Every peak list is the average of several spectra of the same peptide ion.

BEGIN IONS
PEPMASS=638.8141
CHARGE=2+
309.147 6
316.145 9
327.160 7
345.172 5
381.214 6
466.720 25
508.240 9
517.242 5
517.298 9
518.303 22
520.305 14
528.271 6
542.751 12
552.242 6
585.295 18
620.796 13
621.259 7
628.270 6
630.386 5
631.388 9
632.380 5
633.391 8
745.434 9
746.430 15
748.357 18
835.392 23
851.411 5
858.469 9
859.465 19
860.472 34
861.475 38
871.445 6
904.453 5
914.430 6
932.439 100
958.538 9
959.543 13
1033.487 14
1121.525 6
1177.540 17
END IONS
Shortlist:
#1 VGSTPSYGFSFK (confident, 99%)
Molecular formula: C60H85N13O18 | Intensity explained: 48% | Backbone bonds with an ion: 8 of 11 | Order not shown by the fragments: G2-S3, S10-K12
Peak assignments:
b4-H2O: 327.160
b4: 345.172
y3: 381.214
y8++: 466.720
y9-H2O++: 508.240
y9++: 517.242
y4: 528.271
y10-NH3++: 552.242
y5: 585.295
y6: 748.357
y7: 835.392
y8-H2O: 914.430
y8: 932.439
y9: 1033.487
y11: 1177.540

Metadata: This one is from Zea mays. The peptide ions were fragmented by CID.